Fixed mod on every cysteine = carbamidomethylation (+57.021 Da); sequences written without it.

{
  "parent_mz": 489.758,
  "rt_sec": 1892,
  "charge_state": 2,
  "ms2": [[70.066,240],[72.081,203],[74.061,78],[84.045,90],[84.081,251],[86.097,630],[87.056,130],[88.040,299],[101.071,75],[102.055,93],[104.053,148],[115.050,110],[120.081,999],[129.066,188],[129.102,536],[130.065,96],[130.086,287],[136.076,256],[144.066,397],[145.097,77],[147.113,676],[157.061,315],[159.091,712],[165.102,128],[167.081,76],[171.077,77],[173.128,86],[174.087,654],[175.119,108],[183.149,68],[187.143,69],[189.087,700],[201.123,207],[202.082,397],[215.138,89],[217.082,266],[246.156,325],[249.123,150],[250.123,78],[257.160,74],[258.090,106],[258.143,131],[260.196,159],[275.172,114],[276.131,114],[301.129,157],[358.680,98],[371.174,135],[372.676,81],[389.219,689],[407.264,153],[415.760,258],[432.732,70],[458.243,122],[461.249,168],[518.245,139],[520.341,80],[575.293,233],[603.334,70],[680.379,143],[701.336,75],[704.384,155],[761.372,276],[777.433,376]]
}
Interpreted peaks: 147.113 is y1 +K, 260.196 is y2 +L, 407.264 is y3 +F, 520.341 is y4 +I, 680.379 is y5 +C, 777.433 is y6 +P, 389.219 is y6++, 432.732 is y7++ +S, 202.082 is b2 +NS, 129.102 is y1-H2O, 130.086 is y1-NH3, 87.056 is a1, 174.087 is a2, 371.174 is PCI internal, 518.245 is PCIF internal, 70.066 is immonium P, 84.081 is immonium K-NH3, 86.097 is immonium L/I, 120.081 is immonium F
Interpretation: NSPCIFLK - confident
Monoisotopic mass: 977.5004 Da
Bonds covered: 7 of 7
Protein match: Sodium/potassium-transporting ATPase subunit beta-2 (PSYICH_LOCUS460, A0A9P0G6S6)
Location: 203-210

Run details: Sample organism: Psylliodes chrysocephalus. Experimental condition: material: whole body, adult females (pool of 4). Proteins were proteolysed with trypsin. Peptides were fragmented with HCD and the spectra were recorded on Q Exactive.